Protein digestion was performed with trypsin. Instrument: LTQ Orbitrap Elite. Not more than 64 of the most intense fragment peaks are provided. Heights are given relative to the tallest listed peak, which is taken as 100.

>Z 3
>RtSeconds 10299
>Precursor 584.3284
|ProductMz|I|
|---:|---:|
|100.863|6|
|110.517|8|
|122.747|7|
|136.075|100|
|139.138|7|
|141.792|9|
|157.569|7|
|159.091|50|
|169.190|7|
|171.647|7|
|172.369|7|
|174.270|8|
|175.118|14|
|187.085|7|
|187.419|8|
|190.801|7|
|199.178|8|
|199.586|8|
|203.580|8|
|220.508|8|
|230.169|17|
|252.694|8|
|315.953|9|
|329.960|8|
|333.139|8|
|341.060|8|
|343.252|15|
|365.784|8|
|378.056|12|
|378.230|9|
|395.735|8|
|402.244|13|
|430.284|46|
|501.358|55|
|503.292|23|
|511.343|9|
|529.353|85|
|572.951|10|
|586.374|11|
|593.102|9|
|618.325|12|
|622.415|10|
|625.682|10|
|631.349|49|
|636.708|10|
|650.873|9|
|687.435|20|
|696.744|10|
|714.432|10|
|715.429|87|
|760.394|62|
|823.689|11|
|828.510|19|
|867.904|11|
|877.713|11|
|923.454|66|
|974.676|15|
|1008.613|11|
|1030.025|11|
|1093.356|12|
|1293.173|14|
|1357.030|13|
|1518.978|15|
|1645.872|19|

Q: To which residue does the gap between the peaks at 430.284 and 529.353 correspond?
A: The gap is 99.069, which matches valine (V), residue mass 99.068.

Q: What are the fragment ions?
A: 175.118 = y1; 402.244 = y3; 503.292 = y4; 631.349 = y5; 760.394 = y6; 923.454 = y7; 343.252 = b1; 430.284 = b2; 529.353 = b3; 715.429 = b4; 828.510 = b5; 511.343 = b3-H2O; 501.358 = a3; 687.435 = a4; 136.075 = Imm-Y; 159.091 = Imm-W; 230.169 = tag ion

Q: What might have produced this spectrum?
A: (tmt)-ISVWLYEQTNLR
Assignment confidence: firm